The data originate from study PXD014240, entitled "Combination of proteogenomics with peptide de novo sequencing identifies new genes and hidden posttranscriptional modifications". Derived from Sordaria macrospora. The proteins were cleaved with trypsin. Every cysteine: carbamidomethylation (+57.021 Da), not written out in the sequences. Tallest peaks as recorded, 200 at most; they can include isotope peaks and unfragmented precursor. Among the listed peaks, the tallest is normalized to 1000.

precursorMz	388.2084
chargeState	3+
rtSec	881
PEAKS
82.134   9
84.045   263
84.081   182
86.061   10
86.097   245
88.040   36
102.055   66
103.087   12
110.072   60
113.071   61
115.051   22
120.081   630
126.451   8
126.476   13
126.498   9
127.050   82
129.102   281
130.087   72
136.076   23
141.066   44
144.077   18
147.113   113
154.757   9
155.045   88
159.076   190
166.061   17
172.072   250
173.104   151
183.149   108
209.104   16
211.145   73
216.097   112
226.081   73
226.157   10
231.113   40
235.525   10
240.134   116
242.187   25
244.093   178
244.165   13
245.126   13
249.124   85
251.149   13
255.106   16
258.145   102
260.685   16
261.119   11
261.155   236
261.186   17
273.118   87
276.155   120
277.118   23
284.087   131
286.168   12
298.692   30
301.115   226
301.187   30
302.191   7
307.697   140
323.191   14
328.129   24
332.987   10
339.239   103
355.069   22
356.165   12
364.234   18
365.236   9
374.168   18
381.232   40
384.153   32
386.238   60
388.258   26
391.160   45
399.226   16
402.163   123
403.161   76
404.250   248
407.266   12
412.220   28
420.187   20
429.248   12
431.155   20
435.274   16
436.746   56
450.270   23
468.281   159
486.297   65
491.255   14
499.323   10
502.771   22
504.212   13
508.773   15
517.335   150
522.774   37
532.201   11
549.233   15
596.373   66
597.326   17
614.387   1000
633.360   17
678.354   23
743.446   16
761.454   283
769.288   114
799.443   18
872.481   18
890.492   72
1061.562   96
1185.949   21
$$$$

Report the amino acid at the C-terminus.
K (lysine).

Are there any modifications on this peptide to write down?
No, none.

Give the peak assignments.
147.113  y(1)
276.155  y(2)
404.250  y(3)
517.335  y(4)
614.387  y(5)
307.697  y(5)++
761.454  y(6)
381.232  y(6)++
890.492  y(7)
502.771  y(8)++
1061.562  y(9)
159.076  b(2)
273.118  b(3)
402.163  b(4)
549.233  b(5)
129.102  y(1)-H2O
130.087  y(1)-NH3
258.145  y(2)-H2O
386.238  y(3)-H2O
499.323  y(4)-H2O
596.373  y(5)-H2O
298.692  y(5)-H2O++
743.446  y(6)-H2O
872.481  y(7)-H2O
436.746  y(7)-H2O++
522.774  y(9)-NH3++
141.066  b(2)-H2O
255.106  b(3)-H2O
384.153  b(4)-H2O
532.201  b(5)-NH3
245.126  a(3)
374.168  a(4)
144.077  int(GN-CO)
172.072  int(GN)
183.149  int(PI-CO)
211.145  int(PI)
216.097  int(NE-CO)
226.081  int(NE-H2O)
242.187  int(IK)
244.093  int(NE)
249.124  int(EF-CO)
277.118  int(EF)
301.115  int(GNE)
339.239  int(PIK)
391.160  int(NEF)
468.281  int(PIKE)
84.045  Imm-E-H2O
84.081  Imm-K-NH3
86.097  Imm-L/I
102.055  Imm-E
120.081  Imm-F

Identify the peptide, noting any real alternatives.
TGNEFPIKEK (very high)